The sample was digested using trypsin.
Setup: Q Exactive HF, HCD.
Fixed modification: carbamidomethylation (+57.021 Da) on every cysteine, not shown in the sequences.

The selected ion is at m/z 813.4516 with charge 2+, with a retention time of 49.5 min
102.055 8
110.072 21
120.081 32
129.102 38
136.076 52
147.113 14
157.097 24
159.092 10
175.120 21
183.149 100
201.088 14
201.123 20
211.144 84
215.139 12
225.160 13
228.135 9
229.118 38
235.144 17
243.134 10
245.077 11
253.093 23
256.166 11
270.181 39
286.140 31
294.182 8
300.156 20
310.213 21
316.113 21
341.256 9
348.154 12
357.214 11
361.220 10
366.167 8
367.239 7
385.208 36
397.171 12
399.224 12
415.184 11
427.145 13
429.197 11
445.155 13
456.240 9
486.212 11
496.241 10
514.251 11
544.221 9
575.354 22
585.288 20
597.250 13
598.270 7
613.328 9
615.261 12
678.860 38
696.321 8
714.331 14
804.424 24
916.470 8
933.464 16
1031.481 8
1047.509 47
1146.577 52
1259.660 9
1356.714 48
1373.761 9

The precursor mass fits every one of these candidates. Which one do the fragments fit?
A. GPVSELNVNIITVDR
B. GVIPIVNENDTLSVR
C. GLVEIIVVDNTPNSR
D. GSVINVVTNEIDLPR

B fits best. Matches among the b and y ions: 1 for A, 12 for B, 5 for C and 2 for D.

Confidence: very likely
What each peak is:
102.055,immonium E
129.102,a2
157.097,b2
175.120,y1
270.181,b3
310.213,internal VIP
361.220,y3
575.354,y5
678.860,y12++
804.424,y7
933.464,y8
1047.509,y9
1146.577,y10
1259.660,y11
1356.714,y12